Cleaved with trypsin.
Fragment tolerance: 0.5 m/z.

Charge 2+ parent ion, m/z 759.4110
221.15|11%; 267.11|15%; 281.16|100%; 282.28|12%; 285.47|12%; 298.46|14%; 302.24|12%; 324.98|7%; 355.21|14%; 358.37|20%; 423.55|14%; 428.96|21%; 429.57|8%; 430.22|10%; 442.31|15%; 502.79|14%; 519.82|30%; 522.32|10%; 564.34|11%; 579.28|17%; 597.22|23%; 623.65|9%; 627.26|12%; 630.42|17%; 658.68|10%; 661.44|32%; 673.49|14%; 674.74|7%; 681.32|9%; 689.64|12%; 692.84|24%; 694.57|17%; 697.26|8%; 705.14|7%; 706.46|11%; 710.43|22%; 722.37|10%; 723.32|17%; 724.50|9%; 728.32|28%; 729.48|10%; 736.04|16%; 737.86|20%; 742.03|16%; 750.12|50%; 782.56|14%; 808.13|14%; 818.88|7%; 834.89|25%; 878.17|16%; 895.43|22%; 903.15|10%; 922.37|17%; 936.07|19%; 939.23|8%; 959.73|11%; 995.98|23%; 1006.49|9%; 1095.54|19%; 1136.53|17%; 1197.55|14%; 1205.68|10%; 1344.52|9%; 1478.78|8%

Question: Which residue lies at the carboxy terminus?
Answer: Arginine [R].

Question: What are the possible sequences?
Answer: {"PVLLVTSDNEQFR": "high, 90%"}

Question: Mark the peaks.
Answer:
y4 579.28
y7 895.43
y9 1095.54
y11++ 661.44
b5 522.32
b7 710.43
prec-H2O++ 750.12

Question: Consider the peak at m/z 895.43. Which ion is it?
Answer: The peak at m/z 895.43 comes from y7, that is, the last 7 residues (SDNEQFR), charge 1+.

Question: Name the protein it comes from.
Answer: E3 ubiquitin ligase complex SCF subunit (M408DRAFT_332022, A0A0C3AXJ2), residues 2 to 14.

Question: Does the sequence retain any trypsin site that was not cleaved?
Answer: None present.

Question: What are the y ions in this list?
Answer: y4, y7, y9 and y11.